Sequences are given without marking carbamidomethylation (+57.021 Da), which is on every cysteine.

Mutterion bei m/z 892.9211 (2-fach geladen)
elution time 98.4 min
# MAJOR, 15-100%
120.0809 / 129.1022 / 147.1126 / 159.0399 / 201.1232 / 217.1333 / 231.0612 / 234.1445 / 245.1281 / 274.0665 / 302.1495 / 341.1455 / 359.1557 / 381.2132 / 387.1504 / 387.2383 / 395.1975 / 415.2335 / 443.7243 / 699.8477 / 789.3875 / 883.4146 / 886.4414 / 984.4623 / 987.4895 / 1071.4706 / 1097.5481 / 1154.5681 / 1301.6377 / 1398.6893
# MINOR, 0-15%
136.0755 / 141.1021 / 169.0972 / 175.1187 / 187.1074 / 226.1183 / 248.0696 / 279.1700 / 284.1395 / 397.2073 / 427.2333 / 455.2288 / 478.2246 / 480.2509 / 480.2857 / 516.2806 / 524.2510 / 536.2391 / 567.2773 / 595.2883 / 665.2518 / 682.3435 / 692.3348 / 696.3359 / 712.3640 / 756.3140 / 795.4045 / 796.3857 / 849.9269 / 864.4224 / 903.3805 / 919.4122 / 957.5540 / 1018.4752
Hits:
  [Carbamyl]-DDIPFGITSNSDVFSK (99%)
Mods: carbamylation on the N-terminus | Molecular formula: C78H117N19O29 | Theoretical neutral mass: 1783.8265 Da | Precursor mass error: +0.7 ppm | Matched intensity: 64% | Backbone bonds with an ion: 14 of 15 | Source protein: Protein disulfide-isomerase (P4HB, P07237) | Species: Homo sapiens
Fragment annotation: 699.8477 -> y13++ | 1398.6893 -> y13 | 984.4623 -> y9 | 274.0665 -> b2 | 302.1495 -> internal-PFG | 1154.5681 -> y11 | 217.1333 -> internal-PF-CO | 120.0809 -> immonium F | 387.1504 -> b3 | 359.1557 -> a3 | 381.2132 -> y3 | 245.1281 -> internal-PF | 415.2335 -> internal-IPFG | 159.0399 -> b1 | 883.4146 -> y8 | 234.1445 -> y2 | 1301.6377 -> y12 | 147.1126 -> y1 | 1097.5481 -> y10 | 129.1022 -> y1-H2O | 796.3857 -> y7 | 480.2857 -> y4 | 516.2806 -> internal-PFGIT | 682.3435 -> y6

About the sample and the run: The sample comes from Homo sapiens. Ions fragmented via HCD.